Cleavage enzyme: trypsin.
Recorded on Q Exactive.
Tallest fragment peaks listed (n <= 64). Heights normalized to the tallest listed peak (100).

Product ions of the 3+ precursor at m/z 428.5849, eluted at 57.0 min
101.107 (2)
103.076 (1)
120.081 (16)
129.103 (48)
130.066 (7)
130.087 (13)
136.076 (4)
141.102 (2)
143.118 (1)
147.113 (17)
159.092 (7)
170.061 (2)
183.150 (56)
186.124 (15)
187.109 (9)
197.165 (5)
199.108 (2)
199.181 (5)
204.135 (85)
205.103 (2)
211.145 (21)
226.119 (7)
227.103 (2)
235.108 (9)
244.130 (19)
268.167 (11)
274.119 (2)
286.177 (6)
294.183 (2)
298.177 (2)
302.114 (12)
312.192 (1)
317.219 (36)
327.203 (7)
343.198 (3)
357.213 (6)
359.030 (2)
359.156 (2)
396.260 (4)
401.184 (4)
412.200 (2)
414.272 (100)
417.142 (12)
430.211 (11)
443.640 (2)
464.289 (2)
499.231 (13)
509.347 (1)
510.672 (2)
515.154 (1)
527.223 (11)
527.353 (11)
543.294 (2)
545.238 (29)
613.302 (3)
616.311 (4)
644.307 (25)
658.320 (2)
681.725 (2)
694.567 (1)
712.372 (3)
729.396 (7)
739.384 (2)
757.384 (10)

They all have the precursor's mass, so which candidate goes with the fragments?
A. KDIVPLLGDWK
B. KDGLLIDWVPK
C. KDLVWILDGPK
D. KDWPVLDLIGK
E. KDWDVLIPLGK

E (KDWDVLIPLGK). The matched b and y ions number 3 for A, 2 for B, 3 for C, 5 for D and 10 for E.

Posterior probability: 0.99
Interpreted peaks: a1+ = 101.107, y1-H2O+ = 129.103, y1-NH3+ = 130.087, y1+ = 147.113, imm(W) = 159.092, IP-CO internal = 183.150, y2-H2O+ = 186.124, y2-NH3+ = 187.109, y2+ = 204.135, IP internal = 211.145, b2-H2O+ = 226.119, b2-NH3+ = 227.103, b2+ = 244.130, PLG internal = 268.167, DW-CO internal = 274.119, DW internal = 302.114, y3+ = 317.219, y4-H2O+ = 396.260, WDV internal = 401.184, b3-H2O+ = 412.200, y4+ = 414.272, DWD internal = 417.142, b3+ = 430.211, b4-H2O+ = 527.223, y5+ = 527.353, b4+ = 545.238, a5+ = 616.311, b5+ = 644.307, a6+ = 729.396, b6-H2O+ = 739.384, b6+ = 757.384